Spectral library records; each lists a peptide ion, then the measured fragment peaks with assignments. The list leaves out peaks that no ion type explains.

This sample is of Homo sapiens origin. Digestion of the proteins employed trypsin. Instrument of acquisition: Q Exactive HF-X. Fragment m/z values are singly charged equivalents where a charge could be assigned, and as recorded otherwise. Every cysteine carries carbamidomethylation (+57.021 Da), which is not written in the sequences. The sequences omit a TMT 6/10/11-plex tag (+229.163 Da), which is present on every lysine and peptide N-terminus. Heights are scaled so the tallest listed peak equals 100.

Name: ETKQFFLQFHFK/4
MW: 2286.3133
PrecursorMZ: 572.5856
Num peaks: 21
101.071 18 Q immonium
102.055 19 E immonium
110.072 94 H immonium
120.081 77 F immonium
230.171 77 cleaved tag
257.141 11 FH-CO internal
285.136 13 FH internal
376.277 100 y1+
523.346 92 y2+
660.405 53 y3+
807.474 14 y4+
817.521 20 b3+
945.580 63 b4+
1064.654 34 a5+
1092.649 84 b5+
1211.723 42 a6+
1239.718 96 b6+
1324.808 17 a7+
1352.802 54 b7+
1452.867 12 a8+
1480.861 52 b8+
Assignment confidence: confident